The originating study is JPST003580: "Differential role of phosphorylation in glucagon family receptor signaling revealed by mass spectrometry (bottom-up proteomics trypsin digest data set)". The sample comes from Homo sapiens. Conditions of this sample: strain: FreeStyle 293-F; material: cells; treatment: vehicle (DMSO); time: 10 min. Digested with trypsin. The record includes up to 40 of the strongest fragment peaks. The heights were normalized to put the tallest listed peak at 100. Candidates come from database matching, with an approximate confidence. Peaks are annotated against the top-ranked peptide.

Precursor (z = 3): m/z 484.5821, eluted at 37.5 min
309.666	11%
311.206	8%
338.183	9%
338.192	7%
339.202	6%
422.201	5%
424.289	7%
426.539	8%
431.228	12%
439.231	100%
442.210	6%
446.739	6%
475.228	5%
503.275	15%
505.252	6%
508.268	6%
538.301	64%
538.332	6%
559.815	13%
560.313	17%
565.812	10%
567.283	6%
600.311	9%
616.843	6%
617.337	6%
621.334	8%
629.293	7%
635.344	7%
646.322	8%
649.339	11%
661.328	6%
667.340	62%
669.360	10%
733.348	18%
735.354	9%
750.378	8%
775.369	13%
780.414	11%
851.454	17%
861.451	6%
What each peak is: 338.183 (y2); 422.201 (y3-NH3); 439.231 (y3); 538.301 (y4); 649.339 (y5-H2O); 667.340 (y5); 780.414 (y6); 851.454 (y7)
Proposed sequence: (cam)-NNIAMALEVTYR (0.70)
Precursor neutral mass: 1450.724 Da